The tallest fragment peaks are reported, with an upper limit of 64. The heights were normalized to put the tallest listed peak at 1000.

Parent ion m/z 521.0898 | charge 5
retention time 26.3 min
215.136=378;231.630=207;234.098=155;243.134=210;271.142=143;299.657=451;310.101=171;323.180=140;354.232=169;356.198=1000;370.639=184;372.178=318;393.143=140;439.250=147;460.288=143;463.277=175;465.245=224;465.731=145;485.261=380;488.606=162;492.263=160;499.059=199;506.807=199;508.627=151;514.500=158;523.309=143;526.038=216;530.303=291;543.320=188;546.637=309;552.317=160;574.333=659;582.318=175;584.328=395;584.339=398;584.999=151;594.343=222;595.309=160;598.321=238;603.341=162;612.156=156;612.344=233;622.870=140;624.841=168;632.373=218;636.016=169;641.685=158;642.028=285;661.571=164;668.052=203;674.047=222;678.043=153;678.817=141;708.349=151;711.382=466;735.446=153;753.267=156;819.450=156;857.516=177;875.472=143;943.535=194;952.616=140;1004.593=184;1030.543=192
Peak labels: 215.14 (a2), 243.13 (b2), 356.20 (y6(2+)), 372.18 (b3), 460.29 (y4), 485.26 (b4), 574.33 (y5), 582.32 (b5), 584.33 (y16(3+)), 641.69 (y18(3+)), 674.05 (y19(3+)), 711.38 (y6)
Leading candidate: LEELPPATPSPRLALPAHHNATRL, strong
Formula: C116H189N35O33
Precursor error: -2.3 ppm
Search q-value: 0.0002
Neutral mass: 2600.413 Da
Residues whose order the peaks leave open: L1-E2, A7-T8, P9-H18, A21-L24

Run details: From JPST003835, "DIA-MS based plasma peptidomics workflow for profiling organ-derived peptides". Source species: Mus musculus. Sample details: material: kidney; extract: endogenous peptide extract. No protease step here; the peptides were measured undigested. Mass spectrometer: timsTOF HT.